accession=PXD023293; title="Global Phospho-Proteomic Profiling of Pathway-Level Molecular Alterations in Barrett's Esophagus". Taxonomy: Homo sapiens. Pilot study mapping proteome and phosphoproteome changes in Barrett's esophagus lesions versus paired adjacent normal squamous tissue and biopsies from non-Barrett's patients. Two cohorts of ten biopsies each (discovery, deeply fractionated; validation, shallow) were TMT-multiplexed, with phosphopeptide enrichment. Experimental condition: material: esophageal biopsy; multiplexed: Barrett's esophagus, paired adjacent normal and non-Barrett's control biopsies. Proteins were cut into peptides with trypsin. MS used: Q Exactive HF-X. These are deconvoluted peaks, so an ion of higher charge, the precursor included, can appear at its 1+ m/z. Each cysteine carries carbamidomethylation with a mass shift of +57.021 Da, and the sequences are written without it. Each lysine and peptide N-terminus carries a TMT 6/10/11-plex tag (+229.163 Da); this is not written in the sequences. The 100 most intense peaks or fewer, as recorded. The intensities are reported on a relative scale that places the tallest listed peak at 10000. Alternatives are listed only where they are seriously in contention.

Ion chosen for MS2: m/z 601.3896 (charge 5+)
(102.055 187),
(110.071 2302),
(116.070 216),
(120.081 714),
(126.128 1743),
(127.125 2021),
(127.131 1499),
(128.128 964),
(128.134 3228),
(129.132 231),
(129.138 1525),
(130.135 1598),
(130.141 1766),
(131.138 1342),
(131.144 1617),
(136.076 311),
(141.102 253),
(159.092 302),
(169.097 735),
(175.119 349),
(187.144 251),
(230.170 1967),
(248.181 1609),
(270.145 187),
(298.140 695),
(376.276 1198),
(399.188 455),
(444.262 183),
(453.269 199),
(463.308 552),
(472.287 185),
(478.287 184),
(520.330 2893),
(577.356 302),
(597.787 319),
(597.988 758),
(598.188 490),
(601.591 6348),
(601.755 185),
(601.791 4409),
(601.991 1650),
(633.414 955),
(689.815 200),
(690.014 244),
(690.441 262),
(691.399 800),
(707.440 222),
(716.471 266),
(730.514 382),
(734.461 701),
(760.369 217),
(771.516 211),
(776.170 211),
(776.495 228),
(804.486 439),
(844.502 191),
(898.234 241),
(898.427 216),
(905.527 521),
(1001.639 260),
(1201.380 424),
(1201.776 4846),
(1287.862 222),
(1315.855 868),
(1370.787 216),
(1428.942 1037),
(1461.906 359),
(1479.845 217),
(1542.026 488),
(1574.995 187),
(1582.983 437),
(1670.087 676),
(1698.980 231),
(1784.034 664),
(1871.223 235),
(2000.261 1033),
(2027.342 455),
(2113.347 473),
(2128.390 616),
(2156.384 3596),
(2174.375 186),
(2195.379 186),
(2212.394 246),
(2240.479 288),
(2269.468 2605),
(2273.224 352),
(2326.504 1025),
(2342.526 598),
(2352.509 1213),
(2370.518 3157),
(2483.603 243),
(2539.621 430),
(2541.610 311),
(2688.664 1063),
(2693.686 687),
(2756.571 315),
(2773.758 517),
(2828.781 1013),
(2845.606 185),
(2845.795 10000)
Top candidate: KELKELIQKELTIGSK 0.99
Calculated mass: 3001.9129 Da | Explained intensity: 46% | Protein: Protein S100-A6 (S100A6, P06703) | Protein positions: 32-47 | Species: Homo sapiens | Precursor neutral mass: 3001.912 Da | Stretches of unproven order: K1-E2, K4-E5
Fragment matches:
  376.276 y1
  463.308 y2
  520.330 y3
  633.414 y4
  734.461 y5
  1461.906 y9
  1574.995 y10
  2174.375 y13
  716.471 b2
  1315.855 b5
  1428.942 b6
  1542.026 b7
  771.516 b7^2+
  1670.087 b8
  2027.342 b9
  2156.384 b10
  2269.468 b11
  2370.518 b12
  2483.603 b13
  2352.509 b12-H2O
  1287.862 a5
  2128.390 a10
  2342.526 a12
  597.787 precursor-H2O^5+
  597.988 precursor-NH3^5+
  1001.639 precursor^3+
  102.055 immonium E
  230.170 intact tag
  126.128 tag reporter
  127.125 tag reporter
  127.131 tag reporter
  128.128 tag reporter
  128.134 tag reporter
  129.132 tag reporter
  129.138 tag reporter
  130.135 tag reporter
  130.141 tag reporter
  131.138 tag reporter
  131.144 tag reporter
  598.188 precursor-NH3^5+ 13C